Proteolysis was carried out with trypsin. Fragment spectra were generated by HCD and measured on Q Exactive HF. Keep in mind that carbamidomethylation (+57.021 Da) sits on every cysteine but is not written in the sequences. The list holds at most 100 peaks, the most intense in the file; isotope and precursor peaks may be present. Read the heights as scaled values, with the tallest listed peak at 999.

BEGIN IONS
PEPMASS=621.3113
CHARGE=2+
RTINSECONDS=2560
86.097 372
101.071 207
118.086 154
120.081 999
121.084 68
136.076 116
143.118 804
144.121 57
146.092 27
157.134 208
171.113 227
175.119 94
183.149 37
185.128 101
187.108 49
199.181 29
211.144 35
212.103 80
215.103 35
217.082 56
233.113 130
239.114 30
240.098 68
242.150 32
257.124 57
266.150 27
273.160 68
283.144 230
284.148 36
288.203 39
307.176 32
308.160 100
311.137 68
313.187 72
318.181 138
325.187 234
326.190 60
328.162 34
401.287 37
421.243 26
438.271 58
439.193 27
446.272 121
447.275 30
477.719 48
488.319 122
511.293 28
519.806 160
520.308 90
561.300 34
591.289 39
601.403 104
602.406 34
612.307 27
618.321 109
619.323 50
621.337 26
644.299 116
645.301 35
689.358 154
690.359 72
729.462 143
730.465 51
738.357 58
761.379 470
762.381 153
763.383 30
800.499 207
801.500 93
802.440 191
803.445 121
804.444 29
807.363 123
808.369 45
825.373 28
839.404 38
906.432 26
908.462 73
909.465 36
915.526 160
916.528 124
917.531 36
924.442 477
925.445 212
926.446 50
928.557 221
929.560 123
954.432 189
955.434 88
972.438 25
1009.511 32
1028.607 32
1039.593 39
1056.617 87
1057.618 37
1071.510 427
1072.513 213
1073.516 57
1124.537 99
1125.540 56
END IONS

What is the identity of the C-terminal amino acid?
V, valine.

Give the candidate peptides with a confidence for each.
- GIFYGRVDTDV	99%

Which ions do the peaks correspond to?
118.086 (y1+), 233.113 (y2+), 761.379 (y7+), 924.442 (y8+), 1071.510 (y9+), 171.113 (b2+), 318.181 (b3+), 908.462 (b8+), 1009.511 (b9+), 1124.537 (b10+), 215.103 (y2-H2O+), 906.432 (y8-H2O+), 143.118 (a2+), 612.307 (p-H2O++), 217.082 (internal DT), 283.144 (internal FY-CO), 311.137 (internal FY), 86.097 (Imm-L/I), 120.081 (Imm-F), 136.076 (Imm-Y), 121.084 (Imm-F isotope), 144.121 (a2+ isotope), 284.148 (internal FY-CO isotope), 762.381 (y7+ isotope), 763.383 (y7+ 2nd isotope), 909.465 (b8+ isotope), 925.445 (y8+ isotope), 926.446 (y8+ 2nd isotope), 1072.513 (y9+ isotope), 1073.516 (y9+ 2nd isotope), 1125.540 (b10+ isotope)

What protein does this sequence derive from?
Photosystem II extrinsic protein O (psbO, P10549), residues 264 to 274.

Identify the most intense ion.
The identity of the m/z 120.081 peak is Imm-F: the immonium ion of phenylalanine.

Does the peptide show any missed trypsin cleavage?
1 (after R6).